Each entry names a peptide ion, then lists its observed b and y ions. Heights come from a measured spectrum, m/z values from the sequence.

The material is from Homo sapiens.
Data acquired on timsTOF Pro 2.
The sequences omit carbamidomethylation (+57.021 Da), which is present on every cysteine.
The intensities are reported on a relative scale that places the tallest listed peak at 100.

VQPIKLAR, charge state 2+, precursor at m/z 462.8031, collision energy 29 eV
BEGIN PEAKS
> {697.472, 100} (y6+)
> {600.419, 35} (y5+)
> {487.335, 52} (y4+)
> {359.240, 32} (y3+)
> {246.156, 8} (y2+)
END PEAKS

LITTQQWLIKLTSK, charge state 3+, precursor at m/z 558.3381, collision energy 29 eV
BEGIN PEAKS
> {1244.736, 38} (y10+)
> {1116.678, 44} (y9+)
> {988.619, 16} (y8+)
> {802.540, 16} (y7+)
> {723.919, 97} (y12++)
> {689.456, 34} (y6+)
> {685.388, 36} (b6+)
> {673.396, 44} (y11++)
> {622.872, 67} (y10++)
> {576.372, 100} (y5+)
> {558.842, 90} (y9++)
> {448.277, 39} (y4+)
> {335.193, 64} (y3+)
END PEAKS

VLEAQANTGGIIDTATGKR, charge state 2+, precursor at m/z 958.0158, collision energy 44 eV
BEGIN PEAKS
> {1374.734, 45} (y14+)
> {1303.696, 100} (y13+)
> {1282.664, 40} (b13+)
> {1189.654, 61} (y12+)
> {1088.606, 39} (y11+)
> {1031.584, 30} (y10+)
> {861.479, 61} (y8+)
> {827.426, 30} (b8+)
> {748.395, 12} (y7+)
> {633.368, 13} (y6+)
> {612.335, 39} (b6+)
> {541.298, 32} (b5+)
> {413.239, 27} (b4+)
> {342.202, 46} (b3+)
> {303.214, 64} (y2+)
END PEAKS

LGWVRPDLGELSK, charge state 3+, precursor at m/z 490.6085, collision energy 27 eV
BEGIN PEAKS
> {1123.589, 34} (b10+)
> {994.547, 39} (b9+)
> {937.525, 20} (b8+)
> {858.457, 23} (y8+)
> {824.441, 15} (b7+)
> {678.867, 35} (y12++)
> {650.356, 31} (y11++)
> {646.377, 17} (y6+)
> {612.362, 16} (b5+)
> {557.317, 100} (y10++)
> {533.293, 35} (y5+)
> {507.783, 80} (y9++)
> {469.266, 15} (b8++)
> {347.229, 44} (y3+)
END PEAKS

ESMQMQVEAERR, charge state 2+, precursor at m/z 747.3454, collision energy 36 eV
BEGIN PEAKS
> {1146.568, 61} (y9+)
> {834.348, 32} (b7+)
> {660.342, 17} (y5+)
> {607.221, 19} (b5+)
> {531.300, 31} (y4+)
> {331.220, 100} (y2+)
END PEAKS

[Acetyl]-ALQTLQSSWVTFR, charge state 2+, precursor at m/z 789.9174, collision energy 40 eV
BEGIN PEAKS
> {1224.637, 22} (y10+)
> {1123.589, 22} (y9+)
> {1010.505, 75} (y8+)
> {882.447, 29} (y7+)
> {795.415, 29} (y6+)
> {708.383, 100} (y5+)
> {697.388, 39} (b6+)
> {569.329, 10} (b5+)
> {522.303, 11} (y4+)
> {456.245, 50} (b4+)
> {423.235, 66} (y3+)
> {355.198, 37} (b3+)
> {322.187, 47} (y2+)
> {227.139, 48} (b2+)
END PEAKS